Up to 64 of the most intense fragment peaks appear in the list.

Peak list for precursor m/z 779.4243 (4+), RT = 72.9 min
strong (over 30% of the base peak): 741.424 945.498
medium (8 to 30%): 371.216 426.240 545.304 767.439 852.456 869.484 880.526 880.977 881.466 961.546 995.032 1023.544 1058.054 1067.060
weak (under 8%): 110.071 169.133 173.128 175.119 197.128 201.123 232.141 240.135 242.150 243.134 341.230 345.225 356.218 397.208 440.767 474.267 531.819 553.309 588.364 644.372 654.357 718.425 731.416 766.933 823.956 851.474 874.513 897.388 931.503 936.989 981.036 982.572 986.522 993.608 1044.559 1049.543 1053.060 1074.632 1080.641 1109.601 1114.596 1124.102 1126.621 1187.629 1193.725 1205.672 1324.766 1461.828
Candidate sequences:
1. AIRPDTILISIMHANNEVGSIQPVAEIGR, probability 99%
Calculated mass: 3113.6656 Da; Precursor error: +0.8 ppm; Matched intensity: 87%; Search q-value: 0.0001; From protein: Cysteine desulfurase IscS (nifS, A0A857DIL3); Species: Dehalobacter restrictus
What each peak is:
ion	m/z
y7	741.424
b17^2	945.498
b20-H2O^2	1058.054
y8	869.484
y5	545.304
b18^2	995.032
b7	767.439
b20^2	1067.060
y7^2	371.216
y8-NH3	852.456
b16^2	880.977
b8	880.526
y8-H2O^2	426.240
b19^2	1023.544
y6	644.372
b9	993.608
b15^2	823.956
b12	1324.766
y3	345.225
internal PV-CO	169.133
y11	1126.621
b14^2	766.933
b5	553.309
internal IQ	242.150
b11	1193.725
y4	474.267
imm. H	110.071
internal IS-CO	173.128
b8^2	440.767
internal EI	243.134
b17-NH3^2	936.989
b13^2	731.416
b22^2	1187.629
internal PV	197.128
b21-H2O^2	1114.596
y1	175.119
internal PVAE	397.208
b6	654.357
b10	1080.641
internal IS	201.123
y2	232.141
y11-NH3	1109.601
b3	341.230
y8-H2O	851.474
b13	1461.828
y9	982.572
b10-H2O^2	531.819
b18-NH3^2	986.522
b11-H2O^2	588.364

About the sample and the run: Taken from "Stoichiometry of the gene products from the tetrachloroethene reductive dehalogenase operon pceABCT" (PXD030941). Derived from Dehalobacter restrictus. The protein sample was treated with trypsin for digestion. How were the spectra acquired? On Orbitrap Exploris 480, using HCD.